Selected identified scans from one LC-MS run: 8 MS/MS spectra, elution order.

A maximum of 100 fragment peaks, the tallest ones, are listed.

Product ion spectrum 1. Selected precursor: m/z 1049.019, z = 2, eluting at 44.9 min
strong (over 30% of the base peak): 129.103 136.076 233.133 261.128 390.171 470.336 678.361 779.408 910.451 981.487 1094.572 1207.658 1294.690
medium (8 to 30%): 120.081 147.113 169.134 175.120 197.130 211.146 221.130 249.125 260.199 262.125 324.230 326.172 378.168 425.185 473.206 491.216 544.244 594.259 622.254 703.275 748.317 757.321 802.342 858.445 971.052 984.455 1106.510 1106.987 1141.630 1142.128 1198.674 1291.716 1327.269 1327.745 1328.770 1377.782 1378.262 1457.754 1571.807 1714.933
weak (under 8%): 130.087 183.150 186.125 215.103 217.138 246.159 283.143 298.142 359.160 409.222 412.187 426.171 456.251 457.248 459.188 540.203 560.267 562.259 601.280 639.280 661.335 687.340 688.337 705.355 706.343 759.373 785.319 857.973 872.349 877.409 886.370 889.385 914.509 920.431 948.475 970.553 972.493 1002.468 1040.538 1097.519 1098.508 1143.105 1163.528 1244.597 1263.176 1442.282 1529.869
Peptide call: VDYFNYSLLAMTPATYAR isolated at M+1 (0.99)
Molecular formula: C97H142N22O28S
Calculated monoisotopic mass: 2095.0085 Da
Cleavages seen: 14 of 17
Explained peaks: Imm-F = 120.081; Imm-Y = 136.076; y1+ = 175.120; b2+ = 215.103; y2+ = 246.159; b3+ = 378.168; y3+ = 409.222; int YFN = 425.185; int DYF = 426.171; b5-NH3+ = 622.254; b5+ = 639.280; y6-NH3+ = 661.335; y6+ = 678.361; y7+ = 779.408; b6-NH3+ = 785.319; b6+ = 802.342; b7-NH3+ = 872.349; b7+ = 889.385; y8+ = 910.451; y9+ = 981.487; b8-H2O+ = 984.455; b8+ = 1002.468; y10+ = 1094.572; y11+ = 1207.658; y12+ = 1294.690; y13+ = 1457.754; y14+ = 1571.807

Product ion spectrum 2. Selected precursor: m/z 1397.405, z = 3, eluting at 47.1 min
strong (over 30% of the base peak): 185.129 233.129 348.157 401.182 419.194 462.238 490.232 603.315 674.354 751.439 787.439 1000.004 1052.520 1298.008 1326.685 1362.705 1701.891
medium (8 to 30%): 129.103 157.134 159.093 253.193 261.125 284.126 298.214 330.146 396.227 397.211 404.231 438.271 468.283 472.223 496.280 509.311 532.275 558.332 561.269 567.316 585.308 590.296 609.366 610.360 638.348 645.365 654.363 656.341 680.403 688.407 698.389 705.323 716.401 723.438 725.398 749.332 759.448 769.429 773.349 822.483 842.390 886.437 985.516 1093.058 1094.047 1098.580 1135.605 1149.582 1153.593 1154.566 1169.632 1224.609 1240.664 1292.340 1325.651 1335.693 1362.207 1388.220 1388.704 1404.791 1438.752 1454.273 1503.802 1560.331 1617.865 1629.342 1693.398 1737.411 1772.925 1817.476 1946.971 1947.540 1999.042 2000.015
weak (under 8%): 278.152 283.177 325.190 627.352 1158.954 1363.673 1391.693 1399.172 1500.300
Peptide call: ALLPYSAAPADIVIAAPSGILWPGKYDITATPLHDADWAK isolated at M+1 (0.98)
Molecular formula: C197H298N46O55
Calculated monoisotopic mass: 4188.1936 Da
Cleavages seen: 23 of 39
Explained peaks: y1-H2O+ = 129.103; a2+ = 157.134; Imm-W = 159.093; b2+ = 185.129; int PGK = 283.177; int PAD = 284.126; b3+ = 298.214; int PYS-H2O = 330.146; int PYS = 348.157; int PADI = 397.211; y3+ = 404.231; int PYSA = 419.194; int PSGIL = 468.283; int PYSAA = 490.232; int PADIV = 496.280; b5+ = 558.332; int PGKYD = 561.269; y5+ = 590.296; int PADIVI = 609.366; b6-H2O+ = 627.352; b6+ = 645.365; int PSGILW = 654.363; int PGKYDI = 674.354; a7+ = 688.407; b7-H2O+ = 698.389; y6+ = 705.323; b7+ = 716.401; a8+ = 759.448; b8-H2O+ = 769.429; b8+ = 787.439; y7+ = 842.390; y18++ = 1000.004; y9+ = 1052.520; y19++ = 1093.058; y20++ = 1149.582; y11+ = 1224.609; y37+++ = 1298.008; y12+ = 1325.651; y24++ = 1326.685; y25++ = 1362.207; y25++ isotope = 1362.705; y26-H2O++ = 1388.704; y13+ = 1438.752; y27++ = 1454.273; y28++ = 1503.802; y29++ = 1560.331; b32++ = 1617.865; y32-NH3++ = 1693.398; y32++ = 1701.891; y33++ = 1737.411; y34++ = 1772.925

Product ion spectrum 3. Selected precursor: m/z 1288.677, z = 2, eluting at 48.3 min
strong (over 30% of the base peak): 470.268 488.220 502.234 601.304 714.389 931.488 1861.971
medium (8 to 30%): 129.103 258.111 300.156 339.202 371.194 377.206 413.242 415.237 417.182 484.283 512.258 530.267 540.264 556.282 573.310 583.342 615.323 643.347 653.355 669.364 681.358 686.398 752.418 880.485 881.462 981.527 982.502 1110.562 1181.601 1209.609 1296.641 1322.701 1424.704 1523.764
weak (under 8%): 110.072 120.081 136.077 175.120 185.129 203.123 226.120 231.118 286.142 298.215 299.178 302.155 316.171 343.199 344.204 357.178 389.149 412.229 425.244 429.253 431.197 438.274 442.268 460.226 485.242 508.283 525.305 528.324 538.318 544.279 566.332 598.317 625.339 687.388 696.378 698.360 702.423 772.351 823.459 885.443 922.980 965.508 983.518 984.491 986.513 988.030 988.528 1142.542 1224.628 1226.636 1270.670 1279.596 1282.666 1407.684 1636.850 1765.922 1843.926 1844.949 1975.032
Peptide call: MVADALIPGAIVQDAETGAVLYTEK isolated at M+1 (0.99)
Molecular formula: C114H187N27O38S
Calculated monoisotopic mass: 2574.3251 Da
Cleavages seen: 19 of 24
Explained peaks: y1-H2O+ = 129.103; Imm-Y = 136.077; int AL = 185.129; a2+ = 203.123; int PGA = 226.120; b2+ = 231.118; int ADA = 258.111; int VAD = 286.142; int ALI = 298.215; int DAL = 300.156; b3+ = 302.155; int IPGA = 339.202; int VADA = 357.178; int ADAL = 371.194; y3+ = 377.206; int DALI = 413.242; b4+ = 417.182; int PGAIV = 438.274; a5+ = 460.226; b5+ = 488.220; y4+ = 540.264; int PGAIVQ = 566.332; a6+ = 573.310; b6+ = 601.304; y5+ = 653.355; a7+ = 686.398; b7-H2O+ = 696.378; b7+ = 714.389; y6+ = 752.418; y7+ = 823.459; y8+ = 880.485; y18-NH3++ = 922.980; y18++ = 931.488; y9+ = 981.527; y19++ = 988.030; y19++ isotope = 988.528; y10+ = 1110.562; y11+ = 1181.601; y12-NH3+ = 1279.596; y12+ = 1296.641; y13-NH3+ = 1407.684; y13+ = 1424.704; y14+ = 1523.764; y15+ = 1636.850; y18-H2O+ = 1843.926; y18-NH3+ = 1844.949; y18+ = 1861.971; y19+ = 1975.032

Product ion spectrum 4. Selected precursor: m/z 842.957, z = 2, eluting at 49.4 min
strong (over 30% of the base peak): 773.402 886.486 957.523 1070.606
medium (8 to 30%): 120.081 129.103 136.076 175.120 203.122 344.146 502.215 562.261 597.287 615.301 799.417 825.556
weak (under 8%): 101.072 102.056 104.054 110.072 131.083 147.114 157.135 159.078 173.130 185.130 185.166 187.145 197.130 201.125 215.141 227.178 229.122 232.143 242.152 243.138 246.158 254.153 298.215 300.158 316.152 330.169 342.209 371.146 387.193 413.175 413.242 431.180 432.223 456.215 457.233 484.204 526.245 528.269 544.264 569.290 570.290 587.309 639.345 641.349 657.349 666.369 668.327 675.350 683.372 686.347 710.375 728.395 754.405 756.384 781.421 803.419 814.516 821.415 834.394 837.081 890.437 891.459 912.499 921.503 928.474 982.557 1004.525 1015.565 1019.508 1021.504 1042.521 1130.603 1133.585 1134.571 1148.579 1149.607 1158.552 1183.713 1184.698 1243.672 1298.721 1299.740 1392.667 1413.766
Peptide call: ASLDDLLALPLMGEAR (0.99)
Molecular formula: C73H125N19O24S
Calculated monoisotopic mass: 1683.8866 Da
Cleavages seen: 11 of 15
Explained peaks: Imm-E = 102.056; Imm-M = 104.054; a2+ = 131.083; int LA-CO = 157.135; b2+ = 159.078; int SL-CO = 173.130; y1+ = 175.120; int LA = 185.130; int SL = 201.125; int LL = 227.178; int LD = 229.122; y2+ = 246.158; b3-H2O+ = 254.153; int LLA = 298.215; int SLD = 316.152; int LDD = 344.146; b4+ = 387.193; int DLLA = 413.242; int SLDD = 431.180; y4+ = 432.223; int LDDL = 457.233; b5-H2O+ = 484.204; b5+ = 502.215; a6+ = 587.309; b6-H2O+ = 597.287; b6+ = 615.301; y12-NH3++ = 641.349; b7-H2O+ = 710.375; b7+ = 728.395; y7-NH3+ = 756.384; y7+ = 773.402; b8-H2O+ = 781.421; b8+ = 799.417; y8+ = 886.486; b9+ = 912.499; y9+ = 957.523; y10+ = 1070.606; y12+ = 1298.721; y13+ = 1413.766

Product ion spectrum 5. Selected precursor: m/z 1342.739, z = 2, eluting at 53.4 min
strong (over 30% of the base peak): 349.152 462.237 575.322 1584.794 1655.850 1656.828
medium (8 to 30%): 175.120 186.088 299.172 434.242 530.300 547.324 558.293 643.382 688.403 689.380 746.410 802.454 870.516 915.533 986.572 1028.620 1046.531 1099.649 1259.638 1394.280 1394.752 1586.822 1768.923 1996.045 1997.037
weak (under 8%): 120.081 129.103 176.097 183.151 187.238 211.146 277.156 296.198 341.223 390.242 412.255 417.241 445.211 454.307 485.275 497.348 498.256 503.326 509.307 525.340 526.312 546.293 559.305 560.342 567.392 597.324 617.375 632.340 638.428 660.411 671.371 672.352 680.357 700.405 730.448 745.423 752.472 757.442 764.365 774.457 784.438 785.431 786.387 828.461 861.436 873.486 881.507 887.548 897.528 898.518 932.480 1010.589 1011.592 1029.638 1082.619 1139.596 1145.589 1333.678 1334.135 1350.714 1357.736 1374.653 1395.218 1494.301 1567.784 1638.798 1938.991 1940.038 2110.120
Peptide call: GQYLILGGLLAPLDNVNADSLELER isolated at M+1 (0.99)
Molecular formula: C119H195N31O39
Calculated monoisotopic mass: 2682.4228 Da
Cleavages seen: 20 of 24
Explained peaks: y1+ = 175.120; int PL-CO = 183.151; b2+ = 186.088; int PL = 211.146; int YL = 277.156; int ILGG = 341.223; b3+ = 349.152; int YLI = 390.242; y3+ = 417.241; a4+ = 434.242; b4-NH3+ = 445.211; b4+ = 462.237; int YLIL = 503.326; y4+ = 546.293; a5+ = 547.324; b5-NH3+ = 558.293; b5+ = 575.322; a6+ = 660.411; b6-NH3+ = 671.371; b6+ = 688.403; b7+ = 745.423; y6+ = 746.410; a8+ = 774.457; b8-H2O+ = 784.438; b8-NH3+ = 785.431; b8+ = 802.454; y7+ = 861.436; b9-H2O+ = 897.528; b9-NH3+ = 898.518; b9+ = 915.533; y8+ = 932.480; b10-NH3+ = 1011.592; b10+ = 1028.620; y9+ = 1046.531; b11-NH3+ = 1082.619; b11+ = 1099.649; y10+ = 1145.589; y11+ = 1259.638; y12+ = 1374.653; y14-NH3+ = 1567.784; y14+ = 1584.794; y15-NH3+ = 1638.798; y15+ = 1655.850; y16+ = 1768.923; y18+ = 1938.991; y19+ = 1996.045; y19+ isotope = 1997.037

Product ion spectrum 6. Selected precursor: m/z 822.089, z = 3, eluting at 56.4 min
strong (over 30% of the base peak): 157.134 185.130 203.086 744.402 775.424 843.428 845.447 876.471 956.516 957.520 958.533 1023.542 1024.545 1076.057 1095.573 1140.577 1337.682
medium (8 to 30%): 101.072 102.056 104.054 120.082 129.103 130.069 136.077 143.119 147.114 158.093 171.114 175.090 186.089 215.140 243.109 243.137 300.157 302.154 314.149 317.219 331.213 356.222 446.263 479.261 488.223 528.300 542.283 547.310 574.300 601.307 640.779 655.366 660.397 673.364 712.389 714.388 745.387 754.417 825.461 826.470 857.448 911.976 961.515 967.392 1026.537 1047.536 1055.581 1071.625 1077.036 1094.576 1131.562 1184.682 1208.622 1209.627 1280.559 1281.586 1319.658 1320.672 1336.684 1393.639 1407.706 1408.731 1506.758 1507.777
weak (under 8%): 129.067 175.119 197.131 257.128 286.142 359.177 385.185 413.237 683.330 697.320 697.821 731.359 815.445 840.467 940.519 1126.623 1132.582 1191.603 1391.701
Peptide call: ALEGGDVEMLQDLILTAVNEGVR, carrying a sodium ion in place of a proton (+21.982 Da) at an undetermined site (0.90)
Explained peaks: Imm-Q = 101.072; Imm-E = 102.056; Imm-M = 104.054; a2+ = 157.134; y1-NH3+ = 158.093; y1+ = 175.119; b2+ = 185.130; int EGV = 286.142; int LEG = 300.157; y3+ = 331.213; int MLQD = 488.223; y5+ = 574.300; y6-H2O+ = 655.366; y6+ = 673.364; y13++ = 714.388; y7+ = 744.402; y8+ = 845.447; y16++ = 911.976; y9-H2O+ = 940.519; y9+ = 958.533; y17++ = 961.515; y19++ = 1047.536; y10+ = 1071.625; y20++ = 1076.057; y21-H2O++ = 1131.562; y21++ = 1140.577; y11+ = 1184.682; b12+ = 1280.559; b13+ = 1393.639

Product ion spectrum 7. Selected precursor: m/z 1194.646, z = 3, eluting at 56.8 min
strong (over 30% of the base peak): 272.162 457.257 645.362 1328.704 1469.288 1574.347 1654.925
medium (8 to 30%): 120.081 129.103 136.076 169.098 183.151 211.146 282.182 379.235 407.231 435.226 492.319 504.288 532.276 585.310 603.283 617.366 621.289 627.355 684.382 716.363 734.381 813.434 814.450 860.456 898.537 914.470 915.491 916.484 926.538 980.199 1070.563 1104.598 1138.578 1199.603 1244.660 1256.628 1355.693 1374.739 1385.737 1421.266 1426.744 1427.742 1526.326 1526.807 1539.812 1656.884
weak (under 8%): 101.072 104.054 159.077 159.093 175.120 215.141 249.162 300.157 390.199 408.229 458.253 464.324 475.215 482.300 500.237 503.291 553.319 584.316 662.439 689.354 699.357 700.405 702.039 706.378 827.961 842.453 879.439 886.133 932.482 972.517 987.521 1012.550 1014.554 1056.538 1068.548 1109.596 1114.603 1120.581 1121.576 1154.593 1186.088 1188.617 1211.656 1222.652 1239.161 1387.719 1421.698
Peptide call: TGLYPLPALPAVLGMEGAGIVLAVGEGVTEVQPGQR and a sodium ion in place of a proton (+21.982 Da), position not fixed by the fragments (0.90)
Explained peaks: Imm-Q = 101.072; Imm-M = 104.054; Imm-Y = 136.076; b2+ = 159.077; int PA = 169.098; y1+ = 175.120; int PL-CO = 183.151; int PL = 211.146; b3+ = 272.162; int LPA = 282.182; int PLPA = 379.235; a4+ = 407.231; b4+ = 435.226; y4+ = 457.257; int PLPAL = 492.319; a5+ = 504.288; b5+ = 532.276; y5+ = 585.310; a6+ = 617.366; b6-H2O+ = 627.355; b6+ = 645.362; y6+ = 684.382; y7+ = 813.434; a9+ = 898.537; y8+ = 914.470; b9+ = 926.538; y10+ = 1070.563; y23++ = 1138.578; y24-H2O++ = 1186.088; prec-H2O+++ = 1188.617; y11+ = 1199.603; y25++ = 1244.660; y12+ = 1256.628; y27++ = 1328.704; y13+ = 1355.693; y14+ = 1426.744; y14+ isotope = 1427.742; y30++ = 1469.288; y15+ = 1539.812; y32++ = 1574.347

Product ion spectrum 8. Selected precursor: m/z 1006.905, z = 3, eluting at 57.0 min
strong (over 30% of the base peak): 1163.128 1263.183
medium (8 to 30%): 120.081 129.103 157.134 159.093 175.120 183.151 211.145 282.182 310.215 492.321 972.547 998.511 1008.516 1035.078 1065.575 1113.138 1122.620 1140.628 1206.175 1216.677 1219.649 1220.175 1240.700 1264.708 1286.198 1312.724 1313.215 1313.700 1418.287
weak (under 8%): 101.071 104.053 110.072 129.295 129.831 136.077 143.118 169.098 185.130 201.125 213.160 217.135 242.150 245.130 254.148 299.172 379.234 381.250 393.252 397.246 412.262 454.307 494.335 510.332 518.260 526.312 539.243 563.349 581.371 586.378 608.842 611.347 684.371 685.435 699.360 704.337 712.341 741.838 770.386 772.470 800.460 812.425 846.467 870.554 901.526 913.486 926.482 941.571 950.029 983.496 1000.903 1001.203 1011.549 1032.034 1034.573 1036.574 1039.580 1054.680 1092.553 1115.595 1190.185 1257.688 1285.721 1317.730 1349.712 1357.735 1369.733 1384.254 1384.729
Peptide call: ALPLVSLPVLPFGDLFTPFAESVLAQVR plus a sodium ion in place of a proton (+21.982 Da), site not determined (0.90)
Explained peaks: Imm-Q = 101.071; Imm-F = 120.081; a2+ = 157.134; y1+ = 175.120; b2+ = 185.130; b3+ = 282.182; int AQV = 299.172; int PLV = 310.215; int PLVS = 397.246; b5+ = 494.335; int PLVSL = 510.332; b6-H2O+ = 563.349; b6+ = 581.371; y5+ = 586.378; y11++ = 608.842; y6+ = 685.435; y7+ = 772.470; y8+ = 901.526; y9+ = 972.547; prec-H2O+++ = 1000.903; y18++ = 1008.516; y21++ = 1163.128; y11+ = 1216.677; y22++ = 1219.649; y23++ = 1263.183; y24++ = 1312.724; y24++ isotope = 1313.215; y12+ = 1317.730

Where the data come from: The study covers Nitratidesulfovibrio vulgaris str. Hildenborough and Methanococcus maripaludis S2. The proteins underwent trypsin digestion. Instrument and fragmentation method: Orbitrap Exploris 480, HCD.